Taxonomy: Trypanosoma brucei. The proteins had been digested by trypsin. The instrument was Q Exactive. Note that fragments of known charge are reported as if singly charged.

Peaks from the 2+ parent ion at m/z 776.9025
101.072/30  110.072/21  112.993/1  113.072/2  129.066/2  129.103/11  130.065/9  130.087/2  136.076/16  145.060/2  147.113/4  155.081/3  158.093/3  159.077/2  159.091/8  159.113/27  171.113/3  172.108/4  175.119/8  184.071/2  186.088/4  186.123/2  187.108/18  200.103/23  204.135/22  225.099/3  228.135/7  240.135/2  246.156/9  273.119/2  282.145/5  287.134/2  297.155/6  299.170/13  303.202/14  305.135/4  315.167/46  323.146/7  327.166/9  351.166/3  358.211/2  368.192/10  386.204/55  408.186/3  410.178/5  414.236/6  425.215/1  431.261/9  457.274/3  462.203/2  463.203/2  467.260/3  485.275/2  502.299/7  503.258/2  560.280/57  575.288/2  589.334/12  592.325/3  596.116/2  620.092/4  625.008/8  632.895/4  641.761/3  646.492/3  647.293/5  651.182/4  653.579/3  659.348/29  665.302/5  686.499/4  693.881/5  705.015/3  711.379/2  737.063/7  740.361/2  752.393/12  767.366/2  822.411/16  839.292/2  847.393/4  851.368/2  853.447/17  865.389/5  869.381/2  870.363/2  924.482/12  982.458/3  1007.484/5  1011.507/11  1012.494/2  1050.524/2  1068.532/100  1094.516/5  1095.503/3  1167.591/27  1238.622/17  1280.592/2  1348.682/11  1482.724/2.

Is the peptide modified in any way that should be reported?
Modifications to report: none.

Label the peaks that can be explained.
immonium Q 101.072, y1-18 129.103, y1-17 130.087, immonium Y 136.076, int(GS) 145.060, y1 147.113, int(SA) 159.077, a2 159.113, int(AV) 171.113, int(QA-28) 172.108, y2-18 186.123, b2 187.108, int(QA) 200.103, y2 204.135, int(VQ) 228.135, int(SAQ) 287.134, b3-18 297.155, int(VQA) 299.170, y3 303.202, b3 315.167, a4 358.211, b4-18 368.192, b4 386.204, y4-17 414.236, y4 431.261, a5 457.274, b5-18 467.260, b5 485.275, y5 502.299, y6 589.334, y7 752.393, y8 853.447, y9 924.482, y10 1011.507, y11-18 1050.524, y11 1068.532, y12 1167.591, y14-18 1348.682

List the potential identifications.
{"SVQAVGSATYSAQVGK": "99%"}

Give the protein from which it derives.
Translation initiation factor, putative (Tb05.27M3.120, Q57Z81), residues 287 to 302.

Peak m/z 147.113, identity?
m/z 147.113 is y1: the last residue (K), charge 1+.

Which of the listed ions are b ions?
b2, b3, b4 and b5.

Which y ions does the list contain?
y1, y2, y3, y4, y5, y6, y7, y8, y9, y10, y11 and y12.